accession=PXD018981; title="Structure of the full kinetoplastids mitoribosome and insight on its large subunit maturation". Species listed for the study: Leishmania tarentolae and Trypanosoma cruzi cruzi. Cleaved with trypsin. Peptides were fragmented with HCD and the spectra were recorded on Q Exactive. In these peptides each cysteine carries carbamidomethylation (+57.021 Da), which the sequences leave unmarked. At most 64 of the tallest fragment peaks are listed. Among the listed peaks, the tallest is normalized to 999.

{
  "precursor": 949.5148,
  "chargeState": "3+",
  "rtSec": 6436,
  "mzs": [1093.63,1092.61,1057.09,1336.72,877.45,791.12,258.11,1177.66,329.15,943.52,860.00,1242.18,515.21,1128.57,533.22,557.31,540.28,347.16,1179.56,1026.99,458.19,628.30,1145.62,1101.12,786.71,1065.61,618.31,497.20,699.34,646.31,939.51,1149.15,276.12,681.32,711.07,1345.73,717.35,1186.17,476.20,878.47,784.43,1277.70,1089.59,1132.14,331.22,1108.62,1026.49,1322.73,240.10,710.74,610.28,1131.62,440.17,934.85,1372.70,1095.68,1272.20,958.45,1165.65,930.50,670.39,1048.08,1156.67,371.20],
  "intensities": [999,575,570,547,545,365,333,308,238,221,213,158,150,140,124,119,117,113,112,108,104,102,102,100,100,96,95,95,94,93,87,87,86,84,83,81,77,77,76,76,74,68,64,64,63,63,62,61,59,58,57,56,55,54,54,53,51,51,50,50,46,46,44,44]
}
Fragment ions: 557.31 y5+, 670.39 y6+, 784.43 y7+, 1093.63 y10+, 860.00 y15++, 1065.61 y19++, 1101.12 y20++, 1186.17 y22++, 276.12 b3+, 347.16 b4+, 476.20 b5+, 533.22 b6+, 646.31 b7+, 717.35 b8+, 1128.57 b12+, 1372.70 b14+, 877.45 b17++, 1145.62 b22++, 1272.20 b25++, 1336.72 b26++, 540.28 y5-NH3+, 1057.09 y19-NH3++, 1092.61 y20-NH3++, 1149.15 y21-NH3++, 1177.66 y22-NH3++, 1242.18 y23-NH3++, 1277.70 y24-NH3++, 258.11 b3-H2O+, 329.15 b4-H2O+, 458.19 b5-H2O+, 515.21 b6-H2O+, 628.30 b7-H2O+, 699.34 b8-H2O+, 618.31 a7+, 943.52 parent-H2O+++, 371.20 int. AEGI
Leading candidate: SSTAEGIAPSARPFPQRPLVNLPGVER (high, 99%)
Molecular formula: C125H204N38O38 | Monoisotopic mass: 2845.5199 Da | Share of listed intensity explained: 76% | Cleavages seen: 14 of 26 | Protein: Ribosomal protein S8 (LtaPh_1808100, A0A640KDX6) | Location: 93-119 | Residues the ladder does not order: S1-T3, P9-R12, P13-F14, P15-R17, P18-V20, P23-V25